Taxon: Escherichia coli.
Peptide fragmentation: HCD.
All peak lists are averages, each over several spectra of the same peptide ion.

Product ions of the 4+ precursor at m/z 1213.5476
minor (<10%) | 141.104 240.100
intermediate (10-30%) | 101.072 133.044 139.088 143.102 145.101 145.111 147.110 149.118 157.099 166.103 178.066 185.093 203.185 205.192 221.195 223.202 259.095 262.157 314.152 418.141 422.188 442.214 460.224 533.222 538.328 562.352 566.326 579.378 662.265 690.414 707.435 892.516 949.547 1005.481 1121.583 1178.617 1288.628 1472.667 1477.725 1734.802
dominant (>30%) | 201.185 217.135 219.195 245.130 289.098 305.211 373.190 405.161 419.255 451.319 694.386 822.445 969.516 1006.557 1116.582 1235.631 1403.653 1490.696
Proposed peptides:
#1 [iTRAQ8plex]-NFQQFFGDDSPFC[Carbamidomethyl]QEGSPFQSSPFC[Carbamidomethyl]QGGQGGN[Deamidated]GGGQQQK[iTRAQ8plex], 99%
PTMs: an iTRAQ 8-plex tag on the N-terminus, carbamidomethylation on C13, carbamidomethylation on C25, deamidation on N32 and an iTRAQ 8-plex tag on K39; Share of listed intensity explained: 74%; From protein: Periplasmic serine endoprotease DegP (degP, P0C0V0); Residues: 71-109
Fragment assignments: 451.319 y1, 579.378 y2, 707.435 y3, 892.516 y5, 949.547 y6, 1006.557 y7, 1121.583 y8, 1178.617 y9, 1235.631 y10, 1477.725 y13, 1005.481 y17(2+), 419.255 b1, 566.326 b2, 694.386 b3, 822.445 b4, 969.516 b5, 1116.582 b6, 1288.628 b8, 1403.653 b9, 1490.696 b10, 1734.802 b12, 562.352 y2-NH3, 690.414 y3-NH3, 1472.667 b10-H2O, 538.328 a2, 157.099 int(SP-CO), 185.093 int(SP), 217.135 int(PF-CO), 245.130 int(PF), 289.098 int(C[Carbamidomethyl]Q), 314.152 int(GQQ), 373.190 int(PFQ), 405.161 int(PFC[Carbamidomethyl]), 418.141 int(C[Carbamidomethyl]QE), 460.224 int(SPFQ), 533.222 int(PFC[Carbamidomethyl]Q), 662.265 int(PFC[Carbamidomethyl]QE), 101.072 imm Q, 133.044 imm C(cam), 305.211 whole tag